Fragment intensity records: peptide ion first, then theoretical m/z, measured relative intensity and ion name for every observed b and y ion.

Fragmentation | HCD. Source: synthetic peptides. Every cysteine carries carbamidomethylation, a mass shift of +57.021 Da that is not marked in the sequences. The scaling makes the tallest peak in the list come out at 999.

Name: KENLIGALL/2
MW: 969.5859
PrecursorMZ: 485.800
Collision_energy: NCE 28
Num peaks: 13
132.102 619 y1
245.186 310 y2
258.145 10 b2
299.682 10 b5^2
316.223 20 y3
328.192 60 b6^2
363.711 40 b7^2
373.245 40 y4
486.329 130 y5
598.356 180 b5
655.377 220 b6
726.414 999 b7
839.499 579 b8

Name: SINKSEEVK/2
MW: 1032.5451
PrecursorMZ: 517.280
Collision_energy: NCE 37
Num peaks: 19
147.113 729 y1
201.123 480 b2
246.181 669 y2
315.166 100 b3
330.172 60 b6^2
360.200 50 y6^2
375.224 120 y3
417.222 260 y7^2
443.261 50 b4
473.764 70 y8^2
504.266 150 y4
530.293 70 b5
591.298 839 y5
659.336 130 b6
719.393 400 y6
788.378 160 b7
833.436 999 y7
887.447 20 b8
946.520 10 y8

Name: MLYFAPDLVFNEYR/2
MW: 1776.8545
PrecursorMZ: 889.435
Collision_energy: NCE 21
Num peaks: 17
175.119 70 y1
245.132 120 b2
338.182 40 y2
408.195 200 b3
555.264 90 b4
576.788 40 y9^2
581.268 70 y4
612.306 60 y10^2
626.301 270 b5
685.841 40 y11^2
728.336 90 y5
767.372 130 y12^2
1152.568 999 y9
1223.605 250 y10
1370.674 170 y11
1533.737 60 y12
1603.750 30 b13

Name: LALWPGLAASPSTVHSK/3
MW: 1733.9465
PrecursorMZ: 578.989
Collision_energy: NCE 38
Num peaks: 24
147.113 60 y1
185.128 989 b2
234.145 260 y2
298.213 280 b3
371.204 939 y3
378.206 300 y7^2
421.722 40 y8^2
457.241 10 y9^2
470.272 180 y4
484.292 200 b4
571.320 220 y5
626.338 130 y13^2
638.366 200 b6
658.352 370 y6
719.378 40 y14^2
751.450 80 b7
755.405 999 y7
822.487 70 b8
842.437 509 y8
913.474 420 y9
984.511 360 y10
1097.595 70 y11
1154.616 140 y12
1251.669 120 y13